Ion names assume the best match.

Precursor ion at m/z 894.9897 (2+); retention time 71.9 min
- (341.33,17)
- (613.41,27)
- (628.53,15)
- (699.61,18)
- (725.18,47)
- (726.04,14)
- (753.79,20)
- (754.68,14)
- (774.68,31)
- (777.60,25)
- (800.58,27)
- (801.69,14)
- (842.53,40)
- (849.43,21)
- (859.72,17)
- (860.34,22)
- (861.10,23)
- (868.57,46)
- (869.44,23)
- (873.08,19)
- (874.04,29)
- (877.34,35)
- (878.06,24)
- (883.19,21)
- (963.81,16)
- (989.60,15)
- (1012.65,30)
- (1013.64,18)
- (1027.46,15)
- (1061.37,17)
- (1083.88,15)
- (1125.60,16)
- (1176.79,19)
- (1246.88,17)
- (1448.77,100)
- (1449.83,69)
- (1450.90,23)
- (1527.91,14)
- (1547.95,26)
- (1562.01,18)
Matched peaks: 628.53 is y6+ | 699.61 is y7+ | 777.60 is b7+ | 800.58 is y8+ | 801.69 is y8+ isotope | 989.60 is b9+ | 1012.65 is y10+ | 1013.64 is y10+ isotope | 1083.88 is y11+ | 1246.88 is y12+ | 1527.91 is b15-H2O+ | 1562.01 is y15+
Best candidate: VQAEDYALVTAVATLPK
Confidence in the match: very likely
Calculated mass: 1787.9669 Da
Intensity explained: 22%
Cleavages seen: 7 of 16
From protein: Methionine--tRNA ligase, mitochondrial (Mars2, Q499X9)
Observed mass: 1787.965 Da

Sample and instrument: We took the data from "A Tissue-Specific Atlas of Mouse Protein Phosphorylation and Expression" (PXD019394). Taxonomy: Mus musculus. The sample: run type: fraction series; material: brain; extract: whole proteome, in-gel tryptic digest; fraction: 7. Enzyme: trypsin. Instrument: LTQ Orbitrap; fragmentation: CID. Expect fragment mass errors of up to 0.5 m/z.